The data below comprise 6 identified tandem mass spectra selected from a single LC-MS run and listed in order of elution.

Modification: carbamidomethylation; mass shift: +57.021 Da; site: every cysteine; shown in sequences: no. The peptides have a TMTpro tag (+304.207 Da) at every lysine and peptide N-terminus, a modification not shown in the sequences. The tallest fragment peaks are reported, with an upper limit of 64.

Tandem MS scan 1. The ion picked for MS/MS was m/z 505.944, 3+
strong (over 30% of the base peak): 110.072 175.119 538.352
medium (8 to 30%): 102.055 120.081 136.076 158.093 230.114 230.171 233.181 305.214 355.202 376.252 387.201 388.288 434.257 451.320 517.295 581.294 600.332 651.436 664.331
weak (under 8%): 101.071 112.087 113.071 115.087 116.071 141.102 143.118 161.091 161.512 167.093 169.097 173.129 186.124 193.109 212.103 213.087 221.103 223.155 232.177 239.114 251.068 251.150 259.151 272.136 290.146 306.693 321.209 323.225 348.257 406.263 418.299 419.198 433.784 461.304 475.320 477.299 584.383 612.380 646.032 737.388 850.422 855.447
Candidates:
  EM(ox)M(ox)HISK (firm)
From protein: DNA polymerase subunit gamma-2 (POLG2, Q9UHN1)
Peak identities:
102.055: imm(E)
110.072: imm(H)
305.214: cleaved tag
406.263: a1
434.257: b1
451.320: y1
517.295: b2-CH4SO
538.352: y2
581.294: b2
651.436: y3
664.331: b3-CH4SO

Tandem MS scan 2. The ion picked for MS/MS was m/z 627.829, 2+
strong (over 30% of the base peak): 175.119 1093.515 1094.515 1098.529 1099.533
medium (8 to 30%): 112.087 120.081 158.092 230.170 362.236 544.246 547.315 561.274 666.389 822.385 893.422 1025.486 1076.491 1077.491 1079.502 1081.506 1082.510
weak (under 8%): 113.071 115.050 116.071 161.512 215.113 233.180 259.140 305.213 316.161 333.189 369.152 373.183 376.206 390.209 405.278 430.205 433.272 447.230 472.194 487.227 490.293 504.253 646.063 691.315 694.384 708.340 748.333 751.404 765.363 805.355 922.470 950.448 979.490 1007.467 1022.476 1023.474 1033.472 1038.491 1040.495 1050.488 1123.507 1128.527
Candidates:
  GAGGFGGGGGTR (firm)
From protein: THO complex subunit 4 (ALYREF, Q86V81)
Peak identities:
112.087: imm(R-NH3)
120.081: imm(F)
158.092: y1-NH3
175.119: y1
259.140: y2-NH3
305.213: cleaved tag
316.161: y3-NH3
333.189: y3
362.236: b1
373.183: y4-NH3
390.209: y4
405.278: a2
430.205: y5-NH3
433.272: b2
447.230: y5
487.227: y6-NH3
490.293: b3
504.253: y6
544.246: y7-NH3
547.315: b4
561.274: y7
666.389: a5
691.315: y8-NH3
694.384: b5
708.340: y8
748.333: y9-NH3
751.404: b6
765.363: y9
805.355: y10-NH3
822.385: y10
893.422: y11
922.470: b9
979.490: b10

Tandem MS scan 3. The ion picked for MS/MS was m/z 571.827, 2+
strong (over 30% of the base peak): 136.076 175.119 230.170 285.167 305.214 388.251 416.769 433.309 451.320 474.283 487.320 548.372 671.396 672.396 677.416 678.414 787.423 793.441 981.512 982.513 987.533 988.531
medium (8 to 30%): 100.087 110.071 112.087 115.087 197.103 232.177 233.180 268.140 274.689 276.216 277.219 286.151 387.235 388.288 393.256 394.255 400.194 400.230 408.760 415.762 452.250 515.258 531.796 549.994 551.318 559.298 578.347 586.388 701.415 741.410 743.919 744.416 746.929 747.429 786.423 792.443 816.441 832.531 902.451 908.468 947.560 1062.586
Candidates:
  SVSYVQR (good)
From protein: KICSTOR complex protein ITFG2 (ITFG2, Q969R8)
Peak identities:
112.087: imm(R-NH3)
136.076: imm(Y)
175.119: y1
285.167: y2-H2O
286.151: y2-NH3
305.214: cleaved tag
578.347: b3
741.410: b4

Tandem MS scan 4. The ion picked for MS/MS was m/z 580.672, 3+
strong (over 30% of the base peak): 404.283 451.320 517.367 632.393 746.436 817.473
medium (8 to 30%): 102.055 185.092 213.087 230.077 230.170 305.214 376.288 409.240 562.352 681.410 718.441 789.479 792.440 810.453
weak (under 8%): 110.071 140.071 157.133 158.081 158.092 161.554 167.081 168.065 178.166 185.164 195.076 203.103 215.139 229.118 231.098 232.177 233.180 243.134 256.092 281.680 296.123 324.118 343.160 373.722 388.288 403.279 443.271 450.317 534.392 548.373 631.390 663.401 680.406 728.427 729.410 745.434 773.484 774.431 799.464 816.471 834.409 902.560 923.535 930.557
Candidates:
  VLDNAIETEK (firm)
From protein: Spectrin beta chain, non-erythrocytic 1 (SPTBN1, Q01082)
Peak identities:
102.055: imm(E)
203.103: internal ET-CO
213.087: internal ET-H2O
215.139: internal IE-CO
229.118: internal LD
230.077: internal DN
231.098: internal ET
243.134: internal IE
281.680: y2-H2O++
305.214: cleaved tag
343.160: internal LDN
376.288: a1
404.283: b1
451.320: y1
517.367: b2
562.352: y2-H2O
632.393: b3
663.401: y3-H2O
681.410: y3
718.441: a4
728.427: b4-H2O
729.410: b4-NH3
746.436: b4
789.479: a5
792.440: y4-H2O
799.464: b5-H2O
810.453: y4
817.473: b5
902.560: a6
923.535: y5
930.557: b6

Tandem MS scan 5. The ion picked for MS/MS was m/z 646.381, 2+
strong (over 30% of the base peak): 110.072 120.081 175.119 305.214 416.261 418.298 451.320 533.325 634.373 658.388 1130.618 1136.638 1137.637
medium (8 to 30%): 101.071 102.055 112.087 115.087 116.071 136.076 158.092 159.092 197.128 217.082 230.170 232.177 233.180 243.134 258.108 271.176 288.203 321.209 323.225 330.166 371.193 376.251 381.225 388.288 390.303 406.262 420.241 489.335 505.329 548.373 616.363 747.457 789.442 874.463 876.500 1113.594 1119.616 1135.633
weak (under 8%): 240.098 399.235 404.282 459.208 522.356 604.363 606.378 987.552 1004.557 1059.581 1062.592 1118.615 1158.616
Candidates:
  LSELEQLR (firm)
From protein: Runt-related transcription factor 1 (RUNX1, Q01196)
Peak identities:
101.071: imm(Q)
102.055: imm(E)
112.087: imm(R-NH3)
158.092: y1-NH3
175.119: y1
271.176: y2-NH3
288.203: y2
305.214: cleaved tag
330.166: internal SEL
371.193: internal LEQ
390.303: a1
399.235: y3-NH3
416.261: y3
418.298: b1
459.208: internal SELE
505.329: b2
606.378: a3
616.363: b3-H2O
634.373: b3
658.388: y5
747.457: b4
874.463: y7
876.500: b5
1004.557: b6

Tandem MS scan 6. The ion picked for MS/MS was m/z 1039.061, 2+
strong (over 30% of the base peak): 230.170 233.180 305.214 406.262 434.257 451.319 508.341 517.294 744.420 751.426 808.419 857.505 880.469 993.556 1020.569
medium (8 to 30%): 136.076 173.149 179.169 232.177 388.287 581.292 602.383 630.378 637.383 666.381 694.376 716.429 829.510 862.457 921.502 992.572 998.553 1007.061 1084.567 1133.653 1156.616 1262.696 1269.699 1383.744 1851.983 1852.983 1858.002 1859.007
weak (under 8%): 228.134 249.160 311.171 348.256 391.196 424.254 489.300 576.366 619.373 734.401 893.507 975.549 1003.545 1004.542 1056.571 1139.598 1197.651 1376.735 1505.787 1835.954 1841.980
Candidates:
  EM(ox)LNLYIENEGK (firm)
From protein: Heat shock 70 kDa protein 4 (HSPA4, P34932)
Peak identities:
136.076: imm(Y)
228.134: internal LN
305.214: cleaved tag
391.196: internal NLY
406.262: a1
434.257: b1
451.319: y1
508.341: y2
517.294: b2-CH4SO
581.292: b2
619.373: y3-H2O
630.378: b3-CH4SO
637.383: y3
666.381: a3
694.376: b3
734.401: y4-NH3
744.420: b4-CH4SO
751.426: y4
808.419: b4
857.505: b5-CH4SO
862.457: y5-H2O
880.469: y5
893.507: a5
921.502: b5
975.549: y6-H2O
993.556: y6
1007.061: precursor-CH4SO++
1020.569: b6-CH4SO
1056.571: a6
1084.567: b6
1133.653: b7-CH4SO
1139.598: y7-NH3
1156.616: y7
1197.651: b7
1262.696: b8-CH4SO
1269.699: y8
1376.735: b9-CH4SO
1383.744: y9
1505.787: b10-CH4SO

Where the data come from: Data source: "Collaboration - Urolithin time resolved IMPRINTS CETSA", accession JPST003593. Sample source (organism): Homo sapiens. Time-resolved IMPRINTS-CETSA was used to profile changes in protein thermal stability and abundance in HEK293 cells treated with urolithin. Cells from three biological replicates treated with DMSO or urolithin for 30 min, 2 h, 6 h and 12 h were heated and multiplexed with TMT16 labels, and each multiplex was fractionated before LC-MS. HEK293 cells treated, heat-challenged (IMPRINTS-CETSA), soluble proteins digested, TMT16-labelled, pooled and fractionated offline; fractions analysed by LC-MS/MS on a Q Exactive. The sample: strain: HEK293; material: cells; fraction: 8. Proteins were proteolysed with trypsin. The spectra come from Q Exactive, and fragmentation was by HCD.